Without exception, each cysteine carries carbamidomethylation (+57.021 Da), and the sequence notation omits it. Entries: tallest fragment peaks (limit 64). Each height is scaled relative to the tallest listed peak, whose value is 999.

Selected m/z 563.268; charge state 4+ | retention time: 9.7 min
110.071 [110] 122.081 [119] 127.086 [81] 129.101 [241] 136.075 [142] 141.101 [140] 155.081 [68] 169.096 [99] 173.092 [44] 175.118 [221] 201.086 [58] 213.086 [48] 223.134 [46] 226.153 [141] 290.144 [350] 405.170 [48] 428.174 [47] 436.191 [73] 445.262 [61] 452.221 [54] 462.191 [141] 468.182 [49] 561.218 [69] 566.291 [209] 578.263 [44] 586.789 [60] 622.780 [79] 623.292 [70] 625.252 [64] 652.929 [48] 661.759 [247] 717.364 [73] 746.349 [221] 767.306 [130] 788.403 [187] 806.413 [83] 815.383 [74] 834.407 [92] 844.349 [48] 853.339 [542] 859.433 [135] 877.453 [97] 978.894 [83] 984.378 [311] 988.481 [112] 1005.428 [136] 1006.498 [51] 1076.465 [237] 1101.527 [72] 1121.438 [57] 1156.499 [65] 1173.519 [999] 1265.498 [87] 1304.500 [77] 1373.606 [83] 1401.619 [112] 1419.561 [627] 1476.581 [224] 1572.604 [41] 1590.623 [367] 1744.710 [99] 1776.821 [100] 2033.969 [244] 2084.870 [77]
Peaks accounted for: {"y1 +R": 175.118, "y4 +GGR": 445.262, "y4²⁺": 223.134, "y7 +GED": 746.349, "y10 +GSD": 1005.428, "y11 +A": 1076.465, "y12 +P": 1173.519, "y13²⁺ +A": 622.780, "y14 +E": 1373.606, "y21": 2033.969, "b8": 806.413, "b9 +A": 877.453, "b10 +E": 1006.498, "y8-NH3": 844.349, "y12-NH3": 1156.499, "y12-H2O²⁺": 578.263, "b4-H2O": 452.221, "b7-H2O": 717.364, "b8-H2O": 788.403, "b9-H2O": 859.433, "b10-H2O": 988.481, "PAGSD internal": 428.174}
Possible sequences:
1. ESPRPPAAAEAPAGSDGEDGGRR 90%
Elemental formula: C90H144N32O36
Monoisotopic mass: 2249.0421 Da
Share of listed intensity explained: 36%
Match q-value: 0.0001
Observed mass: 2249.043 Da
Likely co-fragmented peptide: APKPDGPGGGPGGSHMGGNYGDDR (4+), giving b2 169.096, y2 290.144, y3 405.170, y4 462.191, b6 566.291, y5 625.252, b10 834.407, y8 853.339, y9 984.378, y10 1121.438, y12 1265.498, y14 1419.561, y15 1476.581, y17 1590.623, y19 1744.710, y22 2084.870

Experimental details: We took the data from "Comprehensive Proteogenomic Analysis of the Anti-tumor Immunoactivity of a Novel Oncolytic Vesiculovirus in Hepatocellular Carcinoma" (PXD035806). Source organism: Mus musculus. The sample: extract: FFPE tissue, SDS lysis, FASP trypsin digestion. The peptides come from proteins digested with trypsin. Note that the instrument was Orbitrap Exploris 480.